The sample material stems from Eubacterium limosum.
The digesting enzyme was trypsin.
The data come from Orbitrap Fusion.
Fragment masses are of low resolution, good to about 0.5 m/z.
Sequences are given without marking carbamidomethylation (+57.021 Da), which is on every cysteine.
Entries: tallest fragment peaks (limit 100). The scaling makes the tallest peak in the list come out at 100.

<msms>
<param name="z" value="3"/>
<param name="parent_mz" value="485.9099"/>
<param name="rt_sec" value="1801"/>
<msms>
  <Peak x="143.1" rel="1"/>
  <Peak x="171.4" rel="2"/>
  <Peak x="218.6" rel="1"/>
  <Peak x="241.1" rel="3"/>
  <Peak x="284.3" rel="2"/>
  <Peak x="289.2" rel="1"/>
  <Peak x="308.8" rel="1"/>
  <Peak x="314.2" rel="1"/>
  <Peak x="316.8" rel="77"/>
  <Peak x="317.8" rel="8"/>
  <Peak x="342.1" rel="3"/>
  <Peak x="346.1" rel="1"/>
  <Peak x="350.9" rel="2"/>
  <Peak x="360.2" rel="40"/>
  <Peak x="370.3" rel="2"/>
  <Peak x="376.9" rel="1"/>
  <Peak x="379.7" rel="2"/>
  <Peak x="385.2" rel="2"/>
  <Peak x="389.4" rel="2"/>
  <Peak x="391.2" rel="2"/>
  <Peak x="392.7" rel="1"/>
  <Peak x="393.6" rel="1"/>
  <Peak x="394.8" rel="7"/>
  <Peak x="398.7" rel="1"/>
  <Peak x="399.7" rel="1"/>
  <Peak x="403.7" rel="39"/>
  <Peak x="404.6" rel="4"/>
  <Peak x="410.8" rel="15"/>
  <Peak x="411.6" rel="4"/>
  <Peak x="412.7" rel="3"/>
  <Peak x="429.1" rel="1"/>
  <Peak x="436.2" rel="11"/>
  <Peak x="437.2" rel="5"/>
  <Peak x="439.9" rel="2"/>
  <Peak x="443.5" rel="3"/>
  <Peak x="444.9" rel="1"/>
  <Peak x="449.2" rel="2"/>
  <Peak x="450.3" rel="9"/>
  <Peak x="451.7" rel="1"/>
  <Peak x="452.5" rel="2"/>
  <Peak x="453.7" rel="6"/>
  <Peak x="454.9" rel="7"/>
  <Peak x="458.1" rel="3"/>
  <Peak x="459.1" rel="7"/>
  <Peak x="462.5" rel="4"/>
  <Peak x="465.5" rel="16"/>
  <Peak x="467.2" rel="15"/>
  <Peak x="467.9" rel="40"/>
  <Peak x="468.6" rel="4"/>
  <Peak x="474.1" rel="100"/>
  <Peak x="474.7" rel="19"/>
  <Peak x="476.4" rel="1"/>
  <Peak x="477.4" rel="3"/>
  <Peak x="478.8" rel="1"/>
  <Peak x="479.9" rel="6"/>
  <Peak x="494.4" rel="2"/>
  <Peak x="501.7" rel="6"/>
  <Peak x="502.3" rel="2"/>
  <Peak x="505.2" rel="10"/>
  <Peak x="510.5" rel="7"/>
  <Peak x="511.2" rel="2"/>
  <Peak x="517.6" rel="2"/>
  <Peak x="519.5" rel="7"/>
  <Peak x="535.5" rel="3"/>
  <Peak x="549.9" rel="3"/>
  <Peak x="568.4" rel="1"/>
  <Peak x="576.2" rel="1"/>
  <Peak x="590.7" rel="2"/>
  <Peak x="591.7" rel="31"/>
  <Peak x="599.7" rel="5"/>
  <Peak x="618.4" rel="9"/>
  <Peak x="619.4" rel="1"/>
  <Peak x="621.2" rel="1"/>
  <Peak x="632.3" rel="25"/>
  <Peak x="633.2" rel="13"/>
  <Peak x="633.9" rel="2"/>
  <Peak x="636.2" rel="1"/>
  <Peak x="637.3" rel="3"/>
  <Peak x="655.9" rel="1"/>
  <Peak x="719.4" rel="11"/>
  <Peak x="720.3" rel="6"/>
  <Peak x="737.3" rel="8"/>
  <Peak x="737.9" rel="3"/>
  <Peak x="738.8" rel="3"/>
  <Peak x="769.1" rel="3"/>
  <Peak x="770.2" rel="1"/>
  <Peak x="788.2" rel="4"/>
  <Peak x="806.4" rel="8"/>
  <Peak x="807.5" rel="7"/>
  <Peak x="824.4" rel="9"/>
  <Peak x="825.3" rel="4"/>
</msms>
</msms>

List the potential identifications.
EETYLTSPVFNR (99%)

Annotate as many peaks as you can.
* 436.2 = y3
* 632.3 = y5
* 316.8 = y5++
* 719.4 = y6
* 410.8 = y7++
* 467.2 = y8++
* 737.3 = b6
* 824.4 = b7
* 241.1 = b2-H2O
* 342.1 = b3-H2O
* 505.2 = b4-H2O
* 403.7 = b7-H2O++
* 633.2 = y5 isotope
* 720.3 = y6 isotope
* 825.3 = b7 isotope

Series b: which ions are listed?
b6 and b7.

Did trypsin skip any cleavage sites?
No.

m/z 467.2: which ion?
m/z 467.2 is identified as y8++, representing the last 8 residues (LTSPVFNR), charge 2+.

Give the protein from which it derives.
Trimethylamine methyltransferase (B2M23_02255, A0AAC9QRJ9), residues 420 to 431 (other genes whose proteins hold it: 1).